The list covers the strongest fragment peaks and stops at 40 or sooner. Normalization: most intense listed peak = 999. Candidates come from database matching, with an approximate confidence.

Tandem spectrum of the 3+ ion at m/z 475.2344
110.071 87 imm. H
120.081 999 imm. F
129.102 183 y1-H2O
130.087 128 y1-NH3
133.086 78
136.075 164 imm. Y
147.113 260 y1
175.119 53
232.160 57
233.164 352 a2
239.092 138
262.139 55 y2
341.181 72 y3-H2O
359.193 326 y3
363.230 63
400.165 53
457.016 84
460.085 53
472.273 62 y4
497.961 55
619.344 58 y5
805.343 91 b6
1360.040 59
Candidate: FIEYDHFIPDK - 99%
Molecular formula: C69H94N14O19
Calculated monoisotopic mass: 1422.6820 Da
Share of listed intensity explained: 80%
Cleavages seen: 5 of 10
Neutral mass: 1422.681 Da
Peptide ends: one end was not made by the enzyme
Order taken from the database: F1-H6

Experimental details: The sample originates from Flavobacterium johnsoniae. Sample details: strain: CJ1827 (streptomycin-resistant derivative of ATCC 17061); material: cell lysate; medium: Casitone Yeast Extract (CYE); extract: anti-GFP co-immunoprecipitation after DSSO cross-linking. Proteolysis: trypsin. Acquired on Q Exactive Plus. The peak lists were processed by MaxQuant, which moves fragments of known charge to their 1+ m/z.